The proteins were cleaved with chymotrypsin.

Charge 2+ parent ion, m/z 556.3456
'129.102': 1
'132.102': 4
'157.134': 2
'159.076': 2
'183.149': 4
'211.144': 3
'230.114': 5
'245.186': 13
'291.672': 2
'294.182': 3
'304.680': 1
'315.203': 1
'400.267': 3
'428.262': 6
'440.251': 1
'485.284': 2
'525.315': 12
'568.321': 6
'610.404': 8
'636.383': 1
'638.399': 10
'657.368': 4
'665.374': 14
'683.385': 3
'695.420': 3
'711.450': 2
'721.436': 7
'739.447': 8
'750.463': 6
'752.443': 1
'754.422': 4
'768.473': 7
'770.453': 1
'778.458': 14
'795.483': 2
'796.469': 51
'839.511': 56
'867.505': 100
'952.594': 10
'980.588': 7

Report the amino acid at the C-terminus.
L/I (leucine or isoleucine).

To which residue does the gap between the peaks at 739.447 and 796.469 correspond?
The gap comes to 57.022. The residue that fits is glycine (G), residue mass 57.021.

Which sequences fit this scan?
TRGLPITGAIL (confidence 0.99)

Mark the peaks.
132.102 y1 | 159.076 internal TG | 183.149 internal LP-CO | 211.144 internal LP | 230.114 internal TGA | 245.186 y2 | 400.267 a4 | 428.262 b4 | 440.251 internal PITGA | 525.315 b5 | 610.404 a6 | 638.399 b6 | 711.450 a7 | 721.436 b7-H2O | 739.447 b7 | 768.473 a8 | 778.458 b8-H2O | 796.469 b8 | 839.511 a9 | 867.505 b9 | 952.594 a10 | 980.588 b10

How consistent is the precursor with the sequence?
Since the calculated m/z is 556.3453, the error works out to +0.5 ppm.

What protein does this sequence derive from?
OCIA domain-containing protein (CELE_F48C1.6, O01572), residues 56 to 66.

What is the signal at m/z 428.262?
The identity of the m/z 428.262 peak is b4: the first 4 residues (TRGL), charge 1+.

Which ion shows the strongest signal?
The peak at m/z 867.505 is b9: the first 9 residues (TRGLPITGA), charge 1+.